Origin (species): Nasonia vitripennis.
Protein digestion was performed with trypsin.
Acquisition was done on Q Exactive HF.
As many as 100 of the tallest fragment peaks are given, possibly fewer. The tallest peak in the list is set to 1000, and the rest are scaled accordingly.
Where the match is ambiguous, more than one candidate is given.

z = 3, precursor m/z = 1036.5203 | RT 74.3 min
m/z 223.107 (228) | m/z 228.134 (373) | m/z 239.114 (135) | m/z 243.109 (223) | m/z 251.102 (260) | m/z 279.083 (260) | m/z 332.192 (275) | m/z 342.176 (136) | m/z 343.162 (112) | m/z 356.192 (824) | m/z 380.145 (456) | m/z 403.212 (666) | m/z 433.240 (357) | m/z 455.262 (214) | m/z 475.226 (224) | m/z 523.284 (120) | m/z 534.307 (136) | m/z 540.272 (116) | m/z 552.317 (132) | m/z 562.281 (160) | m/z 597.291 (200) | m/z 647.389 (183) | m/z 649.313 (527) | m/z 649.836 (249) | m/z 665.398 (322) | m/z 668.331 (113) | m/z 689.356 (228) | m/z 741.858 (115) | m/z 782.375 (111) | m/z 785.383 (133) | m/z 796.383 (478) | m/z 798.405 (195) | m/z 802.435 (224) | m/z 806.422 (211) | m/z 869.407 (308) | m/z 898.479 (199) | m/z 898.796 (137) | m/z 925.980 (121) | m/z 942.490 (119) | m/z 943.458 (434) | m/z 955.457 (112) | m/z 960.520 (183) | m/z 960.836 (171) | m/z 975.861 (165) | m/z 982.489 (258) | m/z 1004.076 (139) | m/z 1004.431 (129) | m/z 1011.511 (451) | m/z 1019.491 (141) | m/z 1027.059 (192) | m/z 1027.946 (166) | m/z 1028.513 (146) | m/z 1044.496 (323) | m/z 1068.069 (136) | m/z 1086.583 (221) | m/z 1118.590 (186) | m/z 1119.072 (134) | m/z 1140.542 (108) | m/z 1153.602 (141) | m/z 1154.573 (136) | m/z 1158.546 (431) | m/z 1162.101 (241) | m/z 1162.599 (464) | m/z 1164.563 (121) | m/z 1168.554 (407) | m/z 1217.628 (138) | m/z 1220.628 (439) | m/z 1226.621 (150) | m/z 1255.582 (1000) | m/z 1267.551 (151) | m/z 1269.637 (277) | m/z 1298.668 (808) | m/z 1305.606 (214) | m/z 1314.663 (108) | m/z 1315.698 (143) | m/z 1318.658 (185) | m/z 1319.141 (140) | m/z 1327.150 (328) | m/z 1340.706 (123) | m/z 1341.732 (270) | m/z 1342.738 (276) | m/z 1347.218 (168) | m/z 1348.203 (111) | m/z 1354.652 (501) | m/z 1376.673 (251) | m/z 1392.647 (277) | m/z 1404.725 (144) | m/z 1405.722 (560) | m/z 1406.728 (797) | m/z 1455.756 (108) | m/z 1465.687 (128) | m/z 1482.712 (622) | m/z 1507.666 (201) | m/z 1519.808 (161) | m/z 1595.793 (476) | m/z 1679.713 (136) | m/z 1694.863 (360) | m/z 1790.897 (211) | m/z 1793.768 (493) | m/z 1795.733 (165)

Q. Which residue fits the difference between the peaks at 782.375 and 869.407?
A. Peak-to-peak difference 87.032; matches serine (S), residue mass 87.032.

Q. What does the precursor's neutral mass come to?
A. Evaluating 3 × (m/z − 1.00728) gives 3106.539 Da.

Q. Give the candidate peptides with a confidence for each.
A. INQVDSQSTLGNGVVIQVSGELSNAGHPMR
Confidence: secure

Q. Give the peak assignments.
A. [(1255.582, "y12"), (356.192, "b3"), (403.212, "y3"), (1482.712, "y14"), (1354.652, "y13"), (1595.793, "y15"), (1162.599, "y23(2+) iso1"), (1011.511, "y20(2+)"), (1168.554, "y11"), (228.134, "b2"), (1694.863, "y16"), (1327.150, "y26(2+)"), (869.407, "y8"), (1269.637, "y25(2+)"), (982.489, "y9"), (1376.673, "y27(2+)"), (1162.101, "y23(2+)"), (243.109, "int. NAG"), (455.262, "b4"), (597.291, "y5"), (798.405, "y15(2+)"), (1118.590, "y22(2+)"), (342.176, "int. NQV"), (785.383, "b7"), (1465.687, "y14-NH3"), (925.980, "y18(2+)"), (540.272, "y4"), (741.858, "y14(2+)"), (668.331, "y6"), (343.162, "int. QVD"), (955.457, "b9-H2O"), (782.375, "y7")]

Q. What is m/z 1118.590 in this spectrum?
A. mz=1118.590; ion=y22(2+); description=the last 22 residues (TLGNGVVIQVSGELSNAGHPMR), charge 2+

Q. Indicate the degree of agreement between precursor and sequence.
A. The calculated m/z equals 1036.5228; accordingly, the error equals -2.4 ppm.

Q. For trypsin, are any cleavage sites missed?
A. No.

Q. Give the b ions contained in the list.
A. b2, b3, b4 and b7.